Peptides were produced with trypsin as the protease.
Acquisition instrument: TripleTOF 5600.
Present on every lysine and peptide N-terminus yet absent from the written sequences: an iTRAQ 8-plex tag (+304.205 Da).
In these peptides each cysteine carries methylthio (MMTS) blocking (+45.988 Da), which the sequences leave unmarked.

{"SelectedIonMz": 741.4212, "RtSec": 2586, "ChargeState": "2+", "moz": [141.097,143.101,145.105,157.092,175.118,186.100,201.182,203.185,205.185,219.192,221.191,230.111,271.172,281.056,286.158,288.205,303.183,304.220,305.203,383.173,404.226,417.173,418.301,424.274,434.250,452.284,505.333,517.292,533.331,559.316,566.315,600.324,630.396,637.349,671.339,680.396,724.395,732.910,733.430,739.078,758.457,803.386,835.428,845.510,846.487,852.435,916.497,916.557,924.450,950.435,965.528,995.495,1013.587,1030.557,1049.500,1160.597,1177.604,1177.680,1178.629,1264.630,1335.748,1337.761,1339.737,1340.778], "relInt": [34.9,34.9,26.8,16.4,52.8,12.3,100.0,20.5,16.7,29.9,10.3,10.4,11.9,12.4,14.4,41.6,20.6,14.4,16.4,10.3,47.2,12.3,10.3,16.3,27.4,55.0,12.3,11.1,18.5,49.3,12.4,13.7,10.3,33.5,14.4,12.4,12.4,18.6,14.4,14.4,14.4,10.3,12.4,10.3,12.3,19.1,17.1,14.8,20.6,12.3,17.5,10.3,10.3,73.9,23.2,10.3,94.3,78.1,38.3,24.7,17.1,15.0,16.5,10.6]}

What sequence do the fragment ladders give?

With a charge of 2+, the precursor at m/z 741.4212 amounts to 1480.828 Da as a neutral molecule.

From the C-terminus, the y series, with water plus one proton (19.018) as its origin:
y1 175.118: +156.100 = R
y2 303.183: +128.065 = Q
y3 404.226: +101.043 = T
y5 630.396: +226.170 = a gap consistent with L/I + L/I
y6 758.457: +128.061 = Q
y 1030.557: +272.100 = a stretch that the mass alone does not identify
Last y -> MH+ (whole peptide): 451.28 = F with the terminal +304.21

b ions, from the N-terminus, starting at a proton (1.007):
b1 452.284: +451.277 = F with the terminal +304.21
b2 566.315: +114.031 = N
b3 637.349: +71.034 = A
b4 724.395: +87.046 = S
b6 965.528: +241.133 = a gap that may be L/I + Q (this step gives no order)

Given the precursor mass, the b ion at 965.528 and the y ion at 630.396 break bonds that are 113.08 apart: L/I
Given the precursor mass, the b ion at 965.528 and the y ion at 404.226 break bonds that are 113.09 apart: L/I

The peptide comes out as FNASQLITQR, calculated mass 1480.830 Da. The mass differences alone cannot distinguish L from I.

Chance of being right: 0.99
Fragment assignments: 1030.557: y9; 452.284: b1; 175.118: y1; 404.226: y3; 637.349: b3; 303.183: y2; 732.910: precursor-NH3++; 965.528: b6; 758.457: y6; 566.315: b2; 724.395: b4; 835.428: b5-NH3; 630.396: y5